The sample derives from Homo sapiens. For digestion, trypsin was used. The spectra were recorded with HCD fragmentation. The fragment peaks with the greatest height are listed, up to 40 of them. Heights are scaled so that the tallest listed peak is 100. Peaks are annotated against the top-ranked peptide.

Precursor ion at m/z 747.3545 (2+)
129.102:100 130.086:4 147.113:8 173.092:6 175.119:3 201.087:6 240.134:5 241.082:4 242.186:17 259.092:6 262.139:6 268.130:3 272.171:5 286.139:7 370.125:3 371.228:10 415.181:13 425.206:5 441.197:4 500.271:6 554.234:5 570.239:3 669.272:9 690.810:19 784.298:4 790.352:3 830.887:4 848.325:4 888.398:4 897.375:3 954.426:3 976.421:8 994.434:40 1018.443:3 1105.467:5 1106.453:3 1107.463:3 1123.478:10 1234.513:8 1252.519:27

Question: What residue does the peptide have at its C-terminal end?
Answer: That is lysine (K).

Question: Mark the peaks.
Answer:
* 147.113 = y(1) +K
* 262.139 = y(2) +D
* 425.206 = y(3) +Y
* 669.272 = y(5) +DE
* 784.298 = y(6) +D
* 897.375 = y(7) +L
* 994.434 = y(8) +P
* 1123.478 = y(9) +E
* 1252.519 = y(10) +E
* 690.810 = y(11) 2+ +K
* 242.186 = b(2) +IK
* 371.228 = b(3) +E
* 500.271 = b(4) +E
* 129.102 = y(1)-H2O
* 130.086 = y(1)-NH3
* 976.421 = y(8)-H2O
* 1105.467 = y(9)-H2O
* 1106.453 = y(9)-NH3
* 1234.513 = y(10)-H2O
* 241.082 = internal EE-H2O
* 259.092 = internal EE
* 441.197 = internal PLDD
* 570.239 = internal PLDDE
* 1107.463 = y(9)-NH3 isotope

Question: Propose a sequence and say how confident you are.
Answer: {"IKEEPLDDEYDK": "confident, 99%"}

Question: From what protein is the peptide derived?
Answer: Zinc finger MYM-type protein 4 (ZMYM4, Q5VZL5), residues 249 to 260.